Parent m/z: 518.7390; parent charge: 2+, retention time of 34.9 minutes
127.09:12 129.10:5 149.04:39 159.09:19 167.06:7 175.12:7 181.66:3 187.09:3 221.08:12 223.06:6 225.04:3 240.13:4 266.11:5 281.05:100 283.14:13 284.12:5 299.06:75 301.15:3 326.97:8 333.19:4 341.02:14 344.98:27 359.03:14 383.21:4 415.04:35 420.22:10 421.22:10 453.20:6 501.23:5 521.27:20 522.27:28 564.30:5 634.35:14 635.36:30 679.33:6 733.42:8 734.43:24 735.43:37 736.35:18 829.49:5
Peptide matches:
1) GGWGDATSSAK, 90%
Modified residues: none
Molecular formula: C43H65N13O17
Explained intensity: 9%
Bonds covered: 3 of 10
Precursor neutral mass: 1035.463 Da
Stretches of unproven order: G1-W3, A6-K11
Peak assignments: 159.09 is Imm-W; 736.35 is y8; 453.20 is y9-NH3++; 679.33 is y7; 129.10 is y1-H2O; 564.30 is y6

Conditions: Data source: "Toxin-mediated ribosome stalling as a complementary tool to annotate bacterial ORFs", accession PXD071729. Organism: Mycobacterium tuberculosis H37Rv. Protein cleavage by trypsin. Instrument = Orbitrap Eclipse.